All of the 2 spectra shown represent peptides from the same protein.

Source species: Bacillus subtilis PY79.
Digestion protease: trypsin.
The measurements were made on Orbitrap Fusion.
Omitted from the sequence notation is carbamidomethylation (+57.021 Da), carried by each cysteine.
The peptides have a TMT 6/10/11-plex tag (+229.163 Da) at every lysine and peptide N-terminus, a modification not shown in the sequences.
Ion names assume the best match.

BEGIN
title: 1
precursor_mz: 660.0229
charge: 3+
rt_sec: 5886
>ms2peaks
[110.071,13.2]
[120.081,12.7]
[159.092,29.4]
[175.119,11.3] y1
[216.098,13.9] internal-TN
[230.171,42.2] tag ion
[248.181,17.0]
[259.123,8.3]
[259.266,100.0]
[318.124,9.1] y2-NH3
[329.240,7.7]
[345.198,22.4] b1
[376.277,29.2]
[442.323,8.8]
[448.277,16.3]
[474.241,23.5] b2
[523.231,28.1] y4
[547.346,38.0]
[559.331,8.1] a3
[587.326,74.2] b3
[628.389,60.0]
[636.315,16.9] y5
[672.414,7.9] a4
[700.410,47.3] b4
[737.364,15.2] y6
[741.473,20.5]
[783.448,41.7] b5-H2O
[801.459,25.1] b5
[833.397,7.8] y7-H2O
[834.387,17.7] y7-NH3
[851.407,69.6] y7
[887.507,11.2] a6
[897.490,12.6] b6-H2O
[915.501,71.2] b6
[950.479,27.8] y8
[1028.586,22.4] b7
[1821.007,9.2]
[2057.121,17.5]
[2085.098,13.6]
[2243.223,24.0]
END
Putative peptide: N(+0.98)ELITNLVNTLSTCR
Estimated probability: 0.99

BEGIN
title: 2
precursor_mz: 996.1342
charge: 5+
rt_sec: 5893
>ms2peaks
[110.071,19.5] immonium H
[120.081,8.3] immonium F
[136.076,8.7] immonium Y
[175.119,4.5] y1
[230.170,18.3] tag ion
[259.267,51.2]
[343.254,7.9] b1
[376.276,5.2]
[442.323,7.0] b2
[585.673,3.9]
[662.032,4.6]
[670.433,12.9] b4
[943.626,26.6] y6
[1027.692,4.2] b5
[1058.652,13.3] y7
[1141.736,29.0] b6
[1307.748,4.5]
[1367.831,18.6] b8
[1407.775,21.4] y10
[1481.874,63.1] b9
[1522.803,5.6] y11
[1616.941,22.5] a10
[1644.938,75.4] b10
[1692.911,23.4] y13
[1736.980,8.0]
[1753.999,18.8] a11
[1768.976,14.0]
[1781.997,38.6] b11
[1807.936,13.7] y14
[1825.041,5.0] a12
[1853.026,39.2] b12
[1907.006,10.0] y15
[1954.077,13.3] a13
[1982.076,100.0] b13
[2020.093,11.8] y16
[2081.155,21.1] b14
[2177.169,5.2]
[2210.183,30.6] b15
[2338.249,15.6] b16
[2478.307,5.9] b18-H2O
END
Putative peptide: LVLN(+0.98)KNPENYHAEVEQASFGTGVLVDGLDFSDDKLLQGR
Estimated probability: 0.98

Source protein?
Catalase X (katX, P94377).

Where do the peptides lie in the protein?
LVLNKNPENYHAEVEQASFGTGVLVDGLDFSDDKLLQGR (329-367), NELITNLVNTLSTCR (473-487).

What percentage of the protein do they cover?
The peptides include 54 of the 547 residues of the protein (10%).